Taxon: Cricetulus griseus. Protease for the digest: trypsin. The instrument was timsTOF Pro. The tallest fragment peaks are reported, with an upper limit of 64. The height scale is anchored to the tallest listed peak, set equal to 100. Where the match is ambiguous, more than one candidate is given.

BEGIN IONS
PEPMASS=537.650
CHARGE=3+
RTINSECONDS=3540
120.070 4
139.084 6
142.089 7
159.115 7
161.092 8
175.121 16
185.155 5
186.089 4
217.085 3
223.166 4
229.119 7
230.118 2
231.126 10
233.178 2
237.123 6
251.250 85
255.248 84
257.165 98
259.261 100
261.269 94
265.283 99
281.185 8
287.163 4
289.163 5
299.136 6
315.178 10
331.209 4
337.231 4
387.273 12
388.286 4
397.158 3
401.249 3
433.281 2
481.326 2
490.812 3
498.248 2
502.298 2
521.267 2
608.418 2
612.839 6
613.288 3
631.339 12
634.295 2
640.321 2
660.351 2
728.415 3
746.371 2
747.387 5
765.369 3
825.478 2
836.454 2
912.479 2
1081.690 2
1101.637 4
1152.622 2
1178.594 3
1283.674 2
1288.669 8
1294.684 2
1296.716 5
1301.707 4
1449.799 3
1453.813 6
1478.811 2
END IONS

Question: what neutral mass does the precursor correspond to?
1609.928 Da. Working: subtract the proton mass 1.00728 from the m/z, then multiply by 3.

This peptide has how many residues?
Number of residues: 8.

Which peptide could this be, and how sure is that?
{"[TMTpro]-QK[TMTpro]DEDLVR": "99%"}

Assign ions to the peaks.
175.121: y1, 257.165: y2-17, 387.273: y3, 433.281: b1, 490.812: b3^2, 502.298: y4, 612.839: b5^2, 631.339: y5, 746.371: y6

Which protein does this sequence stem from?
Golgin subfamily B member 1-like isoform 2 (H671_4g12846, A0A061I3D6), residues 2859 to 2866 (other genes whose proteins hold it: 4).